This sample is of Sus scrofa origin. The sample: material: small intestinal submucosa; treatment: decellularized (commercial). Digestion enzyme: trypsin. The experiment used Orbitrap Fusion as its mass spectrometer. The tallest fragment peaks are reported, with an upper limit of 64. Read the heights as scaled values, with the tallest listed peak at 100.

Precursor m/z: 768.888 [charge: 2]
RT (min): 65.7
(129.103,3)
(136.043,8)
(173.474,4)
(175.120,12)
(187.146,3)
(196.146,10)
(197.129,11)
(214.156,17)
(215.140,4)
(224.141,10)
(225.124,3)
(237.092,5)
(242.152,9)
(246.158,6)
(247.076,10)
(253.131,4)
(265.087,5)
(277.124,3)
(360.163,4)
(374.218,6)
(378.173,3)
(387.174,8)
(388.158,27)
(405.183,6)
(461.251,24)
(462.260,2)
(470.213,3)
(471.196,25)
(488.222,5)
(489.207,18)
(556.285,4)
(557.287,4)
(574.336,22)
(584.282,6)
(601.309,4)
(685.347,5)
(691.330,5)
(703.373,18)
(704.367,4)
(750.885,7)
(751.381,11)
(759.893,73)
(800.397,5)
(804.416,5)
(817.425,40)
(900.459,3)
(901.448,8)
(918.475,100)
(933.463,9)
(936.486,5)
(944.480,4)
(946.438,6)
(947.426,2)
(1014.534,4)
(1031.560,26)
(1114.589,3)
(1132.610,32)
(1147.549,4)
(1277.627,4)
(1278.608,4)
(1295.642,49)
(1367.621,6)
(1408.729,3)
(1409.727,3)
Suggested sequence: QLM[Dioxidation]TLTNELSQAR
P(correct): 0.90
Other candidates: none
Modifications: dioxidation on M3
Formula: C62H109N19O24S
Matched intensity: 81%
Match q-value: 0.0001
Observed mass: 1535.761 Da
Stretches of unproven order: none
Peak annotations: y1 175.120 | y2 246.158 | y3 374.218 | y4 461.251 | y5 574.336 | y6 703.373 | y7 817.425 | y8 918.475 | y9 1031.560 | y10 1132.610 | y11 1295.642 | y12 1408.729 | b2 242.152 | b3 405.183 | y7-NH3 800.397 | y8-H2O 900.459 | y8-NH3 901.448 | y9-NH3 1014.534 | y10-H2O 1114.589 | y11-H2O 1277.627 | y11-NH3 1278.608 | b2-H2O 224.141 | b2-NH3 225.124 | b3-H2O 387.174 | b3-NH3 388.158 | b4-H2O 488.222 | b4-NH3 489.207 | b5-H2O 601.309 | b8-NH3 946.438 | a2 214.156 | p-H2O(2+) 759.893 | int. TL-CO 187.146 | int. TL-H2O 197.129 | int. TL 215.140 | int. M[Dioxidation]T-CO 237.092 | int. M[Dioxidation]T-H2O 247.076 | int. M[Dioxidation]T 265.087 | int. LM[Dioxidation] 277.124 | int. LM[Dioxidation]T-H2O 360.163 | int. LM[Dioxidation]T 378.173 | y12 isotope 1409.727